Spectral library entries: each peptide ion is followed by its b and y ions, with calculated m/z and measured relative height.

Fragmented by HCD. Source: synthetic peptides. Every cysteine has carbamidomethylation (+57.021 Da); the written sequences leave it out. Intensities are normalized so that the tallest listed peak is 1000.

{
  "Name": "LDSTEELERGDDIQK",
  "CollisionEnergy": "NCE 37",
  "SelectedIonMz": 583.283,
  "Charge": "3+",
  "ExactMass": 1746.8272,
  "Mz": [138.089, 147.113, 229.118, 275.171, 316.150, 388.255, 480.741, 503.282, 537.283, 601.804, 666.326, 675.331, 716.849, 760.365, 817.879, 831.432, 960.474, 1073.559, 1202.601, 1245.559, 1331.644, 1360.586],
  "intensity": [37, 754, 1000, 359, 70, 317, 92, 190, 122, 179, 271, 65, 210, 554, 367, 132, 197, 136, 96, 245, 95, 173],
  "ion": ["y2^2+", "y1", "b2", "y2", "b3", "y3", "y8^2+", "y4", "y9^2+", "y10^2+", "y11^2+", "y6", "y12^2+", "y13^2+", "y14^2+", "y7", "y8", "y9", "y10", "b11", "y11", "b12"]
}

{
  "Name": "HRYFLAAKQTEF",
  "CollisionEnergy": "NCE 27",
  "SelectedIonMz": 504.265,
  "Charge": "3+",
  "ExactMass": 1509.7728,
  "Mz": [147.587, 166.086, 229.119, 294.167, 295.129, 302.653, 359.195, 362.187, 394.714, 396.177, 397.706, 430.232, 457.231, 494.280, 524.235, 558.309, 604.299, 608.833, 652.330, 673.354, 687.364, 717.383, 723.367, 788.420, 794.404, 859.457, 907.488, 987.552],
  "intensity": [24, 1000, 44, 53, 57, 312, 552, 16, 484, 22, 25, 219, 38, 93, 23, 320, 332, 264, 116, 865, 49, 187, 187, 120, 242, 156, 18, 76],
  "ion": ["b2^2+", "y1", "b3^2+", "b2", "y2", "b4^2+", "b5^2+", "y6^2+", "b6^2+", "y3", "y7^2+", "b7^2+", "b3", "b8^2+", "y4", "b9^2+", "b4", "b10^2+", "y5", "b11^2+", "y11^2+", "b5", "y6", "b6", "y7", "b7", "y8", "b8"]
}

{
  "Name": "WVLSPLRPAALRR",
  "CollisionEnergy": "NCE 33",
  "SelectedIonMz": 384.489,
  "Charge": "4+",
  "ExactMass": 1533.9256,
  "Mz": [175.119, 222.656, 286.155, 318.210, 331.220, 342.219, 350.561, 379.572, 417.267, 420.270, 450.289, 454.279, 476.812, 515.341, 525.338, 568.854, 586.378, 625.396, 683.431],
  "intensity": [619, 8, 42, 14, 9, 131, 715, 583, 184, 24, 77, 65, 50, 14, 724, 1000, 15, 348, 106],
  "ion": ["y1", "y3^2+", "b2", "y8^3+", "y2", "y6^2+", "y9^3+", "y10^3+", "y11^3+", "y7^2+", "y12^3+", "b12^3+", "y8^2+", "y4", "y9^2+", "y10^2+", "y5", "y11^2+", "y6"]
}

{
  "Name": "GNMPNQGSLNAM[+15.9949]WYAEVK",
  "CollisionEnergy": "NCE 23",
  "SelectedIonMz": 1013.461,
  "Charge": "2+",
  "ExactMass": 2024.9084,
  "Mz": [147.113, 172.072, 246.181, 303.112, 375.224, 446.261, 514.208, 609.324, 642.266, 699.288, 756.861, 786.320, 795.404, 862.409, 899.404, 927.929, 942.439, 1013.476, 1084.484, 1127.519, 1240.603, 1327.635, 1384.657, 1512.715, 1723.811],
  "intensity": [5, 5, 12, 5, 13, 21, 3, 16, 9, 3, 3, 4, 12, 201, 4, 54, 12, 1000, 4, 23, 11, 5, 23, 3, 4],
  "ion": ["y1", "b2", "y2", "b3", "y3", "y4", "b5", "y5", "b6", "b7", "y13^2+", "b8", "y6", "y15^2+", "b9", "y16^2+", "y7", "y8", "b11", "y9", "y10", "y11", "y12", "y13", "y15"]
}

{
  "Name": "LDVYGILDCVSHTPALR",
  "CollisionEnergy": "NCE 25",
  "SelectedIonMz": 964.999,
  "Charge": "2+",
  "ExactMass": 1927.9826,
  "Mz": [175.119, 229.118, 288.203, 328.187, 359.240, 456.293, 491.250, 520.769, 548.271, 557.341, 578.282, 634.824, 661.356, 691.366, 694.399, 719.877, 774.440, 781.432, 801.409, 850.943, 880.500, 889.467, 908.457, 1040.531, 1049.497, 1148.566, 1155.557, 1235.598, 1268.642, 1372.657, 1381.726, 1438.747, 1473.704, 1601.810, 1641.794, 1754.878],
  "intensity": [171, 45, 38, 205, 20, 706, 48, 24, 245, 375, 18, 139, 340, 124, 195, 381, 129, 453, 576, 1000, 113, 148, 79, 394, 40, 49, 568, 39, 686, 156, 66, 254, 372, 84, 18, 91],
  "ion": ["y1", "b2", "y2", "b3", "y3", "y4", "b4", "y9^2+", "b5", "y5", "y10^2+", "y11^2+", "b6", "y12^2+", "y6", "y13^2+", "b7", "y7", "y14^2+", "y15^2+", "y8", "b8", "y16^2+", "y9", "b9", "b10", "y10", "b11", "y11", "b12", "y12", "y13", "b13", "y14", "b15", "b16"]
}

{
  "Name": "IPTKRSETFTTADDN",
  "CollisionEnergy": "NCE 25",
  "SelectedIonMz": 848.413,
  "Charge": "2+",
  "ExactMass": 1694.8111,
  "Mz": [133.061, 211.144, 248.088, 363.115, 434.152, 440.287, 535.199, 581.317, 596.388, 631.841, 636.247, 667.359, 724.873, 743.344, 782.386, 791.871, 812.462, 913.510, 1060.579, 1161.626, 1262.674, 1333.711, 1448.738],
  "intensity": [38, 34, 65, 58, 87, 24, 92, 48, 29, 154, 85, 263, 604, 45, 1000, 373, 74, 59, 115, 108, 55, 29, 23],
  "ion": ["y1", "b2", "y2", "y3", "y4", "b4", "y5", "b10^2+", "b5", "b11^2+", "y6", "b12^2+", "b13^2+", "y13^2+", "b14^2+", "y14^2+", "b7", "b8", "b9", "b10", "b11", "b12", "b13"]
}

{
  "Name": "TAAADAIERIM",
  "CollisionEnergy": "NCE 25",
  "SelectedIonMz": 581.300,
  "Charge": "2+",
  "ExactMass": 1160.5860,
  "Mz": [150.058, 173.092, 244.129, 263.142, 315.166, 419.243, 424.221, 430.193, 450.233, 459.739, 495.258, 501.230, 506.775, 530.776, 548.286, 614.314, 661.370, 732.407, 743.357, 847.434, 899.458, 918.471, 989.508, 1012.542, 1060.546],
  "intensity": [125, 1000, 800, 128, 312, 221, 20, 253, 450, 15, 112, 205, 53, 33, 616, 87, 622, 573, 36, 991, 224, 784, 940, 89, 33],
  "ion": ["y1", "b2", "b3", "y2", "b4", "y3", "y7^2+", "b5", "b9^2+", "y8^2+", "y9^2+", "b6", "b10^2+", "y10^2+", "y4", "b7", "y5", "y6", "b8", "y7", "b9", "y8", "y9", "b10", "y10"]
}

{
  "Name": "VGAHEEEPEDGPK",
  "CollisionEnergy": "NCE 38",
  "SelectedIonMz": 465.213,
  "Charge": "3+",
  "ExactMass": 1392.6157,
  "Mz": [147.113, 157.097, 244.166, 301.187, 321.658, 365.193, 416.214, 425.190, 494.236, 545.257, 583.752, 623.278, 642.309, 647.781, 752.321, 771.352, 900.395, 1029.437],
  "intensity": [144, 69, 245, 1000, 175, 79, 343, 19, 88, 172, 308, 167, 688, 132, 110, 96, 176, 193],
  "ion": ["y1", "b2", "y2", "y3", "y6^2+", "b4", "y4", "b8^2+", "b5", "y5", "y10^2+", "b6", "y6", "y12^2+", "b7", "y7", "y8", "y9"]
}

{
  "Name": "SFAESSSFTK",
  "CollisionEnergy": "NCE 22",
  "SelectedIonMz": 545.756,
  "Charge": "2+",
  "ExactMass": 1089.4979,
  "Mz": [147.113, 235.108, 248.160, 306.145, 393.187, 395.229, 428.706, 435.187, 482.261, 502.240, 522.219, 569.293, 609.251, 656.325, 696.284, 785.368, 843.352, 856.405, 944.400, 1003.473],
  "intensity": [28, 887, 33, 277, 4, 18, 99, 117, 37, 98, 24, 85, 9, 286, 3, 292, 4, 1000, 7, 4],
  "ion": ["y1", "b2", "y2", "b3", "y7^2+", "y3", "y8^2+", "b4", "y4", "y9^2+", "b5", "y5", "b6", "y6", "b7", "y7", "b8", "y8", "b9", "y9"]
}

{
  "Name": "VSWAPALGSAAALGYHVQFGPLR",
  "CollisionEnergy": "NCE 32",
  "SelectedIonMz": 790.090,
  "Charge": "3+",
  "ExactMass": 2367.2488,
  "Mz": [175.119, 187.108, 373.187, 385.256, 442.277, 444.224, 587.312, 589.346, 643.854, 679.372, 714.891, 717.404, 750.410, 793.926, 816.473, 822.436, 878.978, 914.497, 953.532, 963.023, 998.542, 1091.581, 1116.595, 1173.616, 1286.700, 1357.738, 1428.775, 1499.812, 1586.844, 1643.865],
  "intensity": [100, 54, 181, 71, 141, 115, 36, 99, 85, 92, 77, 177, 111, 115, 191, 487, 341, 147, 217, 1000, 164, 43, 92, 460, 260, 222, 136, 72, 33, 83],
  "ion": ["y1", "b2", "b3", "y3", "y4", "b4", "y10^2+", "y5", "y11^2+", "y12^2+", "y13^2+", "y6", "y14^2+", "y15^2+", "y7", "y16^2+", "y17^2+", "y18^2+", "y8", "y19^2+", "y20^2+", "y21^2+", "y9", "y10", "y11", "y12", "y13", "y14", "y15", "y16"]
}

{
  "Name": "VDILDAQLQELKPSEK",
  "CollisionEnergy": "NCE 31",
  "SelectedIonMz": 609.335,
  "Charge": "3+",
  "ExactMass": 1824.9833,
  "Mz": [147.113, 215.103, 276.155, 328.187, 460.240, 536.306, 588.335, 635.854, 693.367, 701.419, 749.909, 755.393, 830.462, 958.520, 1071.604],
  "intensity": [329, 82, 58, 414, 1000, 102, 247, 366, 786, 230, 435, 75, 248, 357, 233],
  "ion": ["y1", "b2", "y2", "b3", "y4", "y9^2+", "y5", "y11^2+", "y12^2+", "y6", "y13^2+", "b7", "y7", "y8", "y9"]
}